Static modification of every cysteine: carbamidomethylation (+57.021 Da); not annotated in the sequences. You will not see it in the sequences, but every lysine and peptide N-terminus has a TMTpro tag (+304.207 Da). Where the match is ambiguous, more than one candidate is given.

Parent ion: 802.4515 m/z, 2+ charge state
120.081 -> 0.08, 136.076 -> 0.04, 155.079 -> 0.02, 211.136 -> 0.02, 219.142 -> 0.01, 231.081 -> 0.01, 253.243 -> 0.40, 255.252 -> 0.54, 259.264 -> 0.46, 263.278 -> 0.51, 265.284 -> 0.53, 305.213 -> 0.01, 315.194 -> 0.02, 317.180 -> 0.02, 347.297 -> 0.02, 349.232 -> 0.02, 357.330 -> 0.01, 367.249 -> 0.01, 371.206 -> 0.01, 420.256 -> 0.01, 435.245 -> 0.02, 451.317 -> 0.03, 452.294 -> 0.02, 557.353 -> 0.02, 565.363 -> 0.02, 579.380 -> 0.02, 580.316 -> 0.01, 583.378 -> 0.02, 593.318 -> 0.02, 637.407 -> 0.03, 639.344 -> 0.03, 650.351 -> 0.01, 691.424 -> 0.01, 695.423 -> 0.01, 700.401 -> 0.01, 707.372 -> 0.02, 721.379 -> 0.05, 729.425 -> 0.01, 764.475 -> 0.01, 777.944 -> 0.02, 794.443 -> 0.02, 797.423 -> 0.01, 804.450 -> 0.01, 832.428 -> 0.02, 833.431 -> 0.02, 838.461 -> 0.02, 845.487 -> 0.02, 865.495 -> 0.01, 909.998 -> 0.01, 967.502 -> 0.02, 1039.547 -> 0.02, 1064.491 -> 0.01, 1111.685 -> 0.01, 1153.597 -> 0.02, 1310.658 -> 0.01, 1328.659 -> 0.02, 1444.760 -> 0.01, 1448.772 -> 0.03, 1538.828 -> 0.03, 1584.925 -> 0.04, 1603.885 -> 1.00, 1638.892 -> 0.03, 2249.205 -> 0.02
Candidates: {"FLSGEEWK": "90%"}
Explained intensity: 27%
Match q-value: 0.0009
Observed mass: 1602.888 Da
Order not fixed by the main ion series: F1-L2, S3-E5
Identified fragments:
120.081  Imm-F
305.213  tag ion
451.317  y_1
565.363  b_2
637.407  y_2
838.461  b_5
967.502  b_6
1039.547  y_6
1153.597  b_7
1603.885  p

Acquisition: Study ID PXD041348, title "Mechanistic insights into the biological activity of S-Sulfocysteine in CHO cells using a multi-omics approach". Sample organism: Cricetulus griseus. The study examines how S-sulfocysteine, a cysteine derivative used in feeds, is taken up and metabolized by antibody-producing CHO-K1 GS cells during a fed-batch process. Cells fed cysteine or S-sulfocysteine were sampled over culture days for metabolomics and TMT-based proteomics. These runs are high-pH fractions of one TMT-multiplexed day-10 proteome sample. The sample: run type: fraction series; strain: CHO-K1 GS; material: cells; extract: tryptic peptides, high pH reversed-phase fraction; fraction: fraction 3. Peptides were generated by digestion with trypsin. Which instrument? timsTOF Pro.